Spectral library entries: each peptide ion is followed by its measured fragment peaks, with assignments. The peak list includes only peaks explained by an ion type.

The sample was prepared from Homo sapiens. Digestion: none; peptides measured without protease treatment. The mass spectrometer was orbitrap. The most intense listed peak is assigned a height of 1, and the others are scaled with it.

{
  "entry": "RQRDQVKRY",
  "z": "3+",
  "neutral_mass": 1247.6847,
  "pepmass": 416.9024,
  "m_z": [1248.691,556.296,911.516,539.268,136.076,466.277,565.346,1092.591,693.405,112.087,894.493,441.268,270.139,667.327,285.167,449.250,342.681,808.431,321.156],
  "i": [1.00,0.37,0.22,0.13,0.12,0.10,0.07,0.07,0.06,0.06,0.06,0.06,0.05,0.04,0.03,0.03,0.03,0.02,0.02],
  "ion": ["parent","b4","b7","b4-NH3","immonium Y","y3","y4","y8","y5","immonium R-NH3","b7-NH3","b3","b4-NH3^2","b5-NH3","b2","y3-NH3","b5^2","y6","y2-NH3"]
}
Assignment confidence: secure

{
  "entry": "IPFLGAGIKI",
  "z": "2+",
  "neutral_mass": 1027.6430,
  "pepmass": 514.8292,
  "m_z": [818.513,671.445,915.566,260.197,558.361,120.081,543.292,628.381,299.171,358.212,656.376,183.149,211.144,430.302,486.271,132.102,243.171,415.234,501.340,242.186,318.181,186.087,242.150],
  "i": [1.00,0.98,0.95,0.83,0.78,0.71,0.64,0.52,0.43,0.43,0.36,0.32,0.29,0.17,0.16,0.16,0.15,0.15,0.12,0.10,0.08,0.08,0.06],
  "ion": ["y8","y7","y9","y2","y6","immonium F","int(PFLGAG)","a7","int(LGAG)","b3","b7","a2","b2","y4","int(PFLGA)","y1","y2-NH3","int(PFLG)","y5","y2-H2O","int(FLG)","int(GAG)","int(LGA)"]
}
Assignment confidence: secure